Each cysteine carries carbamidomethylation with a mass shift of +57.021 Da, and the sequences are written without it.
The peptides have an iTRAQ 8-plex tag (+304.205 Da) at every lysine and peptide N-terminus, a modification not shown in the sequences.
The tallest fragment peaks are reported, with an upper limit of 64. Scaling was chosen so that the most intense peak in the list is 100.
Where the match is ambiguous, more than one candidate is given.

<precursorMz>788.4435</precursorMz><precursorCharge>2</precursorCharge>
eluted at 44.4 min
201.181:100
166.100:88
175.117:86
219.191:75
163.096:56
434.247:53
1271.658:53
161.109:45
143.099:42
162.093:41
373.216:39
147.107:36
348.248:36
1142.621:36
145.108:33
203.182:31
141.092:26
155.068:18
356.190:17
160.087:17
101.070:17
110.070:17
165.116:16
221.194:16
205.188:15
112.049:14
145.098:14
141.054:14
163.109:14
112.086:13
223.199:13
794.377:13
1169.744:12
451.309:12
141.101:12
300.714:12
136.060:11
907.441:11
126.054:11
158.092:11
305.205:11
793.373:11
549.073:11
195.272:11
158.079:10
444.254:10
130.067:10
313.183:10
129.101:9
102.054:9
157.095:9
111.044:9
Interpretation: ECQALILAPTR
Estimated probability: 99%
Mods: only the fixed ones; Share of listed intensity explained: 24%; Bonds covered: 5 of 10; Order not shown by the fragments: C2-A4, P9-T10
Explained peaks:
Q immonium	101.070
E immonium	102.054
R-NH3 immonium	112.086
y1-NH3	158.092
y1	175.117
int QAL	313.183
y3-NH3	356.190
y3	373.216
b1	434.247
y4	444.254
b4	793.373
y10	1142.621

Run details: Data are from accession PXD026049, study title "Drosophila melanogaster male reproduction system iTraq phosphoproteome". Sample source (organism): Drosophila melanogaster. For digestion, trypsin was used. Fragmentation was carried out by HCD, with Q Exactive HF as the instrument.